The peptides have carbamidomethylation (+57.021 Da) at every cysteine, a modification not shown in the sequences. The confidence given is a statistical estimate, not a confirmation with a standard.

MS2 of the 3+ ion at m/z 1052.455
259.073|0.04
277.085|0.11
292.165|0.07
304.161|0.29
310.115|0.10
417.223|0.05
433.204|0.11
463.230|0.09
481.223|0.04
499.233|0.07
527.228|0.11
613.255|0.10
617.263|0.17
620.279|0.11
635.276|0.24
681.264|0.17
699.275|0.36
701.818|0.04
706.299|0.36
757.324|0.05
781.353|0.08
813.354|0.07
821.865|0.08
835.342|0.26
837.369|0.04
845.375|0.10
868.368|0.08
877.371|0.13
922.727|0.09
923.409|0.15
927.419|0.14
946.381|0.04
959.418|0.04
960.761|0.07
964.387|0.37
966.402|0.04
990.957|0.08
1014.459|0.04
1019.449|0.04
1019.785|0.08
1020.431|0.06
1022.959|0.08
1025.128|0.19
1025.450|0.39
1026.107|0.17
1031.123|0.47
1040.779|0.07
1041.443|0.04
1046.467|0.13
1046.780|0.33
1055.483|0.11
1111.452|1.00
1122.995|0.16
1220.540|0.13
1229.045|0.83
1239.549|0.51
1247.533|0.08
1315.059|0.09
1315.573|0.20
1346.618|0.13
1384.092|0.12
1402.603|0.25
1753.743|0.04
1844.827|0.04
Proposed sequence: EM[Oxidation]LHGDPDREDVTNQYKFEEGSEEER [secure]
Matched intensity: 71%; Backbone bonds with an ion: 14 of 25; Measured neutral mass: 3154.343 Da; Order not fixed by the main ion series: E1-M2, G5-D6, P7-D8, R9-D11, V12-Q15, G21-E23, E25-R26
What each peak is:
- 304.16: y2
- 433.20: y3
- 706.30: y6
- 835.34: y7
- 964.39: y8
- 1111.45: y9
- 1239.55: y10
- 620.28: y10^2
- 1402.60: y11
- 1844.83: y15
- 1123.00: y18^2
- 1229.05: y20^2
- 1315.06: y22^2
- 922.73: y23^3
- 277.09: b2
- 527.23: b4
- 699.28: b6
- 1753.74: b15
- 877.37: b15^2
- 1022.96: b17^2
- 946.38: y8-18
- 757.32: y12-17^2
- 1220.54: y20-17^2
- 259.07: b2-18
- 463.23: b4-64
- 635.28: b6-64
- 681.26: b6-18
- 1247.53: b11-64
- 868.37: b15-18^2
- 499.23: a4
- 1031.12: precursor-64^3
- 1046.78: precursor-17^3
- 292.17: YK internal
- 310.12: HGD internal
- 613.26: PDRED internal

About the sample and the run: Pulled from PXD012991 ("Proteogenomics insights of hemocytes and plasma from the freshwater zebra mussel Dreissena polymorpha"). The sample material stems from Dreissena polymorpha. Proteins run briefly into SDS-PAGE, excised as a single band, trypsin digested; peptides analysed by LC-MS/MS on a Q Exactive HF. The protease here was trypsin.